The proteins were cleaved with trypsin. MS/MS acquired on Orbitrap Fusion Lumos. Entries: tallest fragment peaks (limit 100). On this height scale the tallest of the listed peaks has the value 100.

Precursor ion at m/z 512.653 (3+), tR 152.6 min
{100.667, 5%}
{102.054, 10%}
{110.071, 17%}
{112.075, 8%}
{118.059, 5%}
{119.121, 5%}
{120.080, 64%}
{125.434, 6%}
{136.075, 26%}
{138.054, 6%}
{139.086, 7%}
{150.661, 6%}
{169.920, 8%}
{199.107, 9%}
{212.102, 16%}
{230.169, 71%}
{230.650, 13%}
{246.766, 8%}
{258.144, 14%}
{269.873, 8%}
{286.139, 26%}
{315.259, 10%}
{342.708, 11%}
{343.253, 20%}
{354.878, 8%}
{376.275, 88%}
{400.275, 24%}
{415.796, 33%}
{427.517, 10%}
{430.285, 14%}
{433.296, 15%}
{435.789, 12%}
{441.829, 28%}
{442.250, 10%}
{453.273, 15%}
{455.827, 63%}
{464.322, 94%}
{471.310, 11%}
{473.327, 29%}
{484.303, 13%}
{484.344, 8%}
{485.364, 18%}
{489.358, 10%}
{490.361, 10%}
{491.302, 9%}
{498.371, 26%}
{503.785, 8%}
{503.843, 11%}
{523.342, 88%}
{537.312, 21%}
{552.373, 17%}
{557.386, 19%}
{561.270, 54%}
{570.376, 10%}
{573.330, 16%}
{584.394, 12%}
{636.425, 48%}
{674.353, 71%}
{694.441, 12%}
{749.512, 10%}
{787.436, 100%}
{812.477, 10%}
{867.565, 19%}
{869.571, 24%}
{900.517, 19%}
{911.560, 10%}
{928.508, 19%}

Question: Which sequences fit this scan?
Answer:
1. (+229.16)-DTDLLILFK(+229.16), 0.99

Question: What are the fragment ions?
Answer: b5 (787.436) | y1 (376.275) | y2 (523.342) | b4 (674.353) | whole tag (230.169) | imm(F) (120.080) | b3 (561.270) | y3 (636.425) | b6 (900.517) | y4 (749.512)

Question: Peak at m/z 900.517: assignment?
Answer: m/z: 900.517 | Ion: b6 | Description: the first 6 residues (DTDLLI), charge 1+

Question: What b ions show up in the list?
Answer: b3, b4, b5 and b6.

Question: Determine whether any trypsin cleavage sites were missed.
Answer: Missed sites: 0.

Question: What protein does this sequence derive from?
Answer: Small RNA binding exonuclease protection factor La (SSB, A0ABI7ZJN1), residues 177 to 185.